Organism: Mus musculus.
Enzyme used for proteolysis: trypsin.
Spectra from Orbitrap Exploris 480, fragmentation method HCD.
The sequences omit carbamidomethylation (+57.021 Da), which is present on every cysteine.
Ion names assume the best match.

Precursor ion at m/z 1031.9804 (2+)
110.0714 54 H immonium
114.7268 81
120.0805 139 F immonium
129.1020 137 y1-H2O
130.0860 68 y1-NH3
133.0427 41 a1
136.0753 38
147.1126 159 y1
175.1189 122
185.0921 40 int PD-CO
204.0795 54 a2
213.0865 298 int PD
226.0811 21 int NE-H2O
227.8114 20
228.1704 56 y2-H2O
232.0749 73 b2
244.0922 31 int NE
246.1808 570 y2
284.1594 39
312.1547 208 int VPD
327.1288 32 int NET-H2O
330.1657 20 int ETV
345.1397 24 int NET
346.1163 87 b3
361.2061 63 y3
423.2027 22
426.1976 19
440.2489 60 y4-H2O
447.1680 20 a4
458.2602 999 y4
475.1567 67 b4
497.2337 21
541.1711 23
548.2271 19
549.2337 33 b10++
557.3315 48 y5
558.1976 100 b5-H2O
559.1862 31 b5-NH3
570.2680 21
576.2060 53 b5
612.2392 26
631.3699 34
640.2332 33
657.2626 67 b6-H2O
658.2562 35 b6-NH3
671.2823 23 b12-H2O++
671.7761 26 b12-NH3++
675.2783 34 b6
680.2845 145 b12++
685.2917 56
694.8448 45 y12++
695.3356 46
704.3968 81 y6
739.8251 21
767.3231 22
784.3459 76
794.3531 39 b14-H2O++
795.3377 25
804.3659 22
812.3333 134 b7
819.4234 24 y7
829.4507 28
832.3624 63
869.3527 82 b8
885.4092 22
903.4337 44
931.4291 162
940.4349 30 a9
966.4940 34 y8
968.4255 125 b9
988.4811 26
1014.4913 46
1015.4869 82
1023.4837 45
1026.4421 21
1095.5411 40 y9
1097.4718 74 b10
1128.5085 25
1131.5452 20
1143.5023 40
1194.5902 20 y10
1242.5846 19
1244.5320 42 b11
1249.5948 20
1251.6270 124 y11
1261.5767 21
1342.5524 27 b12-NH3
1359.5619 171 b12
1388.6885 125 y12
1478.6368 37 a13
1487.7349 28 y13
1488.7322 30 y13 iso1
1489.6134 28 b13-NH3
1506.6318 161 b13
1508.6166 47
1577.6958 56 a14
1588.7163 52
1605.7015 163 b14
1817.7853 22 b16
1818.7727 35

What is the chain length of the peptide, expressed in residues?
The peptide has 18 residues.

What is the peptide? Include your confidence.
  CANETVHGVEFDFVPDVK, firm